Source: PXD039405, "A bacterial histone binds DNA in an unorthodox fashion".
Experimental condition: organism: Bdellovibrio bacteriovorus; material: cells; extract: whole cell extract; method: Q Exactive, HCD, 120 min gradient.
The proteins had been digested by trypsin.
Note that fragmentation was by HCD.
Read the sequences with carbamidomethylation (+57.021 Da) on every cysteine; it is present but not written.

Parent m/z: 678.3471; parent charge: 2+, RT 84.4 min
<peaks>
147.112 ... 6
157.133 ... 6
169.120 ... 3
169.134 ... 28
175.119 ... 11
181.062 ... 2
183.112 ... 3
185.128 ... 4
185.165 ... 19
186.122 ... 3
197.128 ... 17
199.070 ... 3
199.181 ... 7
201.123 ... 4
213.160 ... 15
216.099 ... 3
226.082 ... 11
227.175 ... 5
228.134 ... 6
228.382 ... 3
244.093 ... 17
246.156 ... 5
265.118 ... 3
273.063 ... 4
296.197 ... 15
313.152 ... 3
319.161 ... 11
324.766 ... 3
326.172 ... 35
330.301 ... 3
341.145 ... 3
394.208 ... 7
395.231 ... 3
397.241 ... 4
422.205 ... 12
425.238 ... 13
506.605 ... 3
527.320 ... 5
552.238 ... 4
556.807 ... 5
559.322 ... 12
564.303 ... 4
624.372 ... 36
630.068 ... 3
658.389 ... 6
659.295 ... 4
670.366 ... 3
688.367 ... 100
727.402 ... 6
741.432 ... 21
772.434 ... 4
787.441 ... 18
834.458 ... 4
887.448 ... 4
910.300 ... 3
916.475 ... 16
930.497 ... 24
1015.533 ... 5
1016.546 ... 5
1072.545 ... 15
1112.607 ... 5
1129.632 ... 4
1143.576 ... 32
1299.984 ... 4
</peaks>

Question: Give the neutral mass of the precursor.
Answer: 1354.680 Da = 2 × (m/z − 1.00728).

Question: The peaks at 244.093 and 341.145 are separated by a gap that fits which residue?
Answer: A gap of 97.052 fits proline (P), residue mass 97.053.

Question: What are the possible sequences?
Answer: ENPVEVPPSLM[Oxidation]K [99%]

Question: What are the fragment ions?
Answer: {"688.367": "y6", "624.372": "y6-64", "326.172": "PVE internal", "787.441": "y7", "244.093": "b2", "916.475": "y8", "425.238": "PVEV internal", "422.205": "b4-18", "226.082": "b2-18", "147.112": "y1", "556.807": "y10^2", "1112.607": "y10", "1015.533": "y9", "527.320": "y5-64", "552.238": "b5-17", "670.366": "y6-18", "341.145": "b3", "313.152": "a3", "395.231": "PPSL internal", "216.099": "a2"}

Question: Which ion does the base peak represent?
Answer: Peak at m/z 688.367, assigned y6: the last 6 residues (PPSLMK), charge 1+.

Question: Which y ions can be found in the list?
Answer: y1, y6, y7, y8, y9 and y10.

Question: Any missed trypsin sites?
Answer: None present.